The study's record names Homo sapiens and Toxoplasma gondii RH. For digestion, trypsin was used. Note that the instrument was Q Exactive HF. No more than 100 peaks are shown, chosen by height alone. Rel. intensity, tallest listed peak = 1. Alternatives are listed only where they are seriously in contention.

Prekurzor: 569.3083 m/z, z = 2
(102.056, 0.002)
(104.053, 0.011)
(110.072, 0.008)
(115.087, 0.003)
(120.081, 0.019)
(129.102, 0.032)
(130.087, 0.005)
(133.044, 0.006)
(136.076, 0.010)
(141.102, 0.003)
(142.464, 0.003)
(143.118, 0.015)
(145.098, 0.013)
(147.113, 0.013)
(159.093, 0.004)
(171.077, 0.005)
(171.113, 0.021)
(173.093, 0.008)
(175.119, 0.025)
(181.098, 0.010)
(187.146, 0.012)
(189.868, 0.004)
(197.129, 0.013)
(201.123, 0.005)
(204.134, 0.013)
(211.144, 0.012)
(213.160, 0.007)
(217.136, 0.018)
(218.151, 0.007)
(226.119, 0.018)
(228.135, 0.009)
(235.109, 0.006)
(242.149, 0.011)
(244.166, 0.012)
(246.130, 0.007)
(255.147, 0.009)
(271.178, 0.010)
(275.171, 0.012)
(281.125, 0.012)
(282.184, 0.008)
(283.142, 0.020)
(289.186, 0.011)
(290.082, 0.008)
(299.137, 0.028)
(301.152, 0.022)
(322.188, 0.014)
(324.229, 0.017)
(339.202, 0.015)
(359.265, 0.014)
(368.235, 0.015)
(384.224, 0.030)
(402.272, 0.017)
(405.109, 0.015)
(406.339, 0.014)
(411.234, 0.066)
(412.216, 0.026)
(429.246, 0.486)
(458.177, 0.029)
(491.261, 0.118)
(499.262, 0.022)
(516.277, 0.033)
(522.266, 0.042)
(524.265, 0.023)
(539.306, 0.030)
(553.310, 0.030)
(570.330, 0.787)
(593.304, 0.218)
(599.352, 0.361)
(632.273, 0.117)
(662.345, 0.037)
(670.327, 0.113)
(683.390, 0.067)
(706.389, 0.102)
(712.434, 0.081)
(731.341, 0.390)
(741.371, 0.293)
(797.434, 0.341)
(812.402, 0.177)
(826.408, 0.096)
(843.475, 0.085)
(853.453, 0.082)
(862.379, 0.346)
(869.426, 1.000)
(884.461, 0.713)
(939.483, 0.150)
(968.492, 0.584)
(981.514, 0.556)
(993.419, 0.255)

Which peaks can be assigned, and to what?
ion	m/z
y1 +R	175.119
y2 +F	322.188
y5 +IFT	683.390
y6 +N	797.434
y7 +S	884.461
y8 +P	981.514
y8^2	491.261
a2	129.102
int PSN-H2O	281.125
int PSN	299.137
int PSNI	412.216
immonium F	120.081

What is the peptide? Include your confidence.
GVPSNIFTFR - firm, 99%
Looks chimeric with: KDC(+57.02)EVVMMIGLPGAGK (3+, m/z 568.96): y1 147.113, y2 204.134, y3 275.171, y5 429.246, y7 599.352, b5 632.273, y8 712.434, b6 731.341, y9 843.475, b7 862.379, b8 993.419